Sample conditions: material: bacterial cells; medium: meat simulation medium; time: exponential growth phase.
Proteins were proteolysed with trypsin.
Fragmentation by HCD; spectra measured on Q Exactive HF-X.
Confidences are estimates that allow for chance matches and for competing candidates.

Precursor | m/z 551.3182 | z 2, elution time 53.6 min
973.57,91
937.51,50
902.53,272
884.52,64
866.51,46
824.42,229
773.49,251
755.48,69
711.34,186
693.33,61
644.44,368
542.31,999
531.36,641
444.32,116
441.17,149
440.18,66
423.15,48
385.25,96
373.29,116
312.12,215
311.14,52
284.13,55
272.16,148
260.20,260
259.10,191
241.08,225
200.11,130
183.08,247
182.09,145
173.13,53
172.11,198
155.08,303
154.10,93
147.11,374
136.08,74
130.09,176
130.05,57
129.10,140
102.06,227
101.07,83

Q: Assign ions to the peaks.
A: 147.11 (y(1)); 260.20 (y(2)); 373.29 (y(3)); 444.32 (y(4)); 531.36 (y(5)); 644.44 (y(6)); 773.49 (y(7)); 902.53 (y(8)); 973.57 (y(9)); 200.11 (b(2)); 129.10 (y(1)-H2O); 130.09 (y(1)-NH3); 755.48 (y(7)-H2O); 884.52 (y(8)-H2O); 182.09 (b(2)-H2O); 183.08 (b(2)-NH3); 311.14 (b(3)-H2O); 312.12 (b(3)-NH3); 440.18 (b(4)-H2O); 441.17 (b(4)-NH3); 711.34 (b(7)-H2O); 824.42 (b(8)-H2O); 937.51 (b(9)-H2O); 101.07 (a(1)); 172.11 (a(2)); 542.31 (prec-H2O++); 241.08 (EE-H2O internal); 259.10 (EE internal); 272.16 (ISA internal); 385.25 (ISAL internal); 102.06 (Imm-E)

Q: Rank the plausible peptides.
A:
* QAEEISALIK [confident, 99%]

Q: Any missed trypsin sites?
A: None were missed.

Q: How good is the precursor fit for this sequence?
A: Expected m/z 551.3111; deviation +12.8 ppm.